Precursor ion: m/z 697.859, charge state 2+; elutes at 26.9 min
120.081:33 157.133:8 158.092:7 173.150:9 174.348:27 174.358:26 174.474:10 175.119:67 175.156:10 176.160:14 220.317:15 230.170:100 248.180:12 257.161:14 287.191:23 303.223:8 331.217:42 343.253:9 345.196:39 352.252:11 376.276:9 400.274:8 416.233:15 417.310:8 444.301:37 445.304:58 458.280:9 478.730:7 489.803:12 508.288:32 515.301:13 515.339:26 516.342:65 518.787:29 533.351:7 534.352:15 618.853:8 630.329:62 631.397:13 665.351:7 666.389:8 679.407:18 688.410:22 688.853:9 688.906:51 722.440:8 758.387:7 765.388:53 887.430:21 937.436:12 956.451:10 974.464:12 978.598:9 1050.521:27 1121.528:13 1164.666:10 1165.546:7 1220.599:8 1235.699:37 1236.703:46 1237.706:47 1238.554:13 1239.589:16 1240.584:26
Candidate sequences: {"(+229.16)-DLGDQESFVR": "99%"}
Chemical formula: C57[13C]4H96N15[15N]O21
Theoretical neutral mass: 1393.7040 Da
Matched intensity: 39%
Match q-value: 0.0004
Measured neutral mass: 1393.703 Da
Specificity: one end was not made by the enzyme
Order not shown by the fragments: none
Marked peaks:
120.081	imm. F
158.092	y_1-NH3
175.119	y_1
230.170	cleaved tag
257.161	y_2-NH3
345.196	b_1
458.280	b_2
508.288	y_4
515.301	b_3
630.329	b_4
688.853	p-H2O(2+)
758.387	b_5
765.388	y_6
887.430	b_6
937.436	y_8
956.451	b_7-H2O
974.464	b_7
1050.521	y_9
1121.528	b_8
1220.599	b_9

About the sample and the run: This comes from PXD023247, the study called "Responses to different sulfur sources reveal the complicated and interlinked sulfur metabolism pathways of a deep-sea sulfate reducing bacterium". The sample was sourced from Oceanidesulfovibrio marinus. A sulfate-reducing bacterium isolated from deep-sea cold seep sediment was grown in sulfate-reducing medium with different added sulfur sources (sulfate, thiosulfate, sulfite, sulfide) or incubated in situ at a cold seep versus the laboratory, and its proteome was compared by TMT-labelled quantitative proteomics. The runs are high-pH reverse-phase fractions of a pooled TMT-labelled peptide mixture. The sample: run type: fraction series; strain: CS1; material: cells. Digestion enzyme: trypsin. Fragment spectra were generated by HCD and measured on Q Exactive Plus.